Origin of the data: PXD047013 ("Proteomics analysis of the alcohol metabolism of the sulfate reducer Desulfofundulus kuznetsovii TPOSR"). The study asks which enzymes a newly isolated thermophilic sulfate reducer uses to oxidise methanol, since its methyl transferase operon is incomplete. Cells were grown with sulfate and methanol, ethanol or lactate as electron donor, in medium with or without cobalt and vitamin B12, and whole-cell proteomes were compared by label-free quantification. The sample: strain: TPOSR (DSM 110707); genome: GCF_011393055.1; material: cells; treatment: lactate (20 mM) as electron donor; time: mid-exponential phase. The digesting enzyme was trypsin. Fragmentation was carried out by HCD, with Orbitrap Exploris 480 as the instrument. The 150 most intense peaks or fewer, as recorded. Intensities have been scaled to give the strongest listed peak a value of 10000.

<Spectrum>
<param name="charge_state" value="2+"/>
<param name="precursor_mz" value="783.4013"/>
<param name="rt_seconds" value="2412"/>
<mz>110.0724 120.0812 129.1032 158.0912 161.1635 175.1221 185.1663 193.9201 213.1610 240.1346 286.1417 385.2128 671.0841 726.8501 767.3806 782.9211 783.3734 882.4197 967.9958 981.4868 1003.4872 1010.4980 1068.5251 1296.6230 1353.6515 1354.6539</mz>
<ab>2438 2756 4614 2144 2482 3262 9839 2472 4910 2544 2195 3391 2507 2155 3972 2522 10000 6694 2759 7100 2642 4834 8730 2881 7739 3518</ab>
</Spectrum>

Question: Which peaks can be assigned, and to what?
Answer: 175.1221 = y1 +R | 767.3806 = y6 | 882.4197 = y7 +D | 981.4868 = y8 +V | 1068.5251 = y9 +S | 1296.6230 = y11 +DL | 1353.6515 = y12 +G | 726.8501 = y13(2+) +V | 213.1610 = b2 +LV | 385.2128 = b4 +GD | 158.0912 = y1-NH3 | 185.1663 = a2 | 286.1417 = internal GDL | 120.0812 = immonium F | 1354.6539 = y12 13C

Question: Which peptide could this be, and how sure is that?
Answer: LVGDLSVDTGTWFR
Conf.: high, 90%
Competing matches: none found

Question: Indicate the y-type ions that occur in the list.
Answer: y1, y6, y7, y8, y9, y11, y12 and y13.

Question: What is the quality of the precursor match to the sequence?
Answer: -0.3 ppm, based on a calculated m/z of 783.4016.

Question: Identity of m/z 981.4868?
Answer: The annotation at m/z 981.4868 is y8, which stands for the last 8 residues (VDTGTWFR), charge 1+.

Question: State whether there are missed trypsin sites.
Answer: It has none.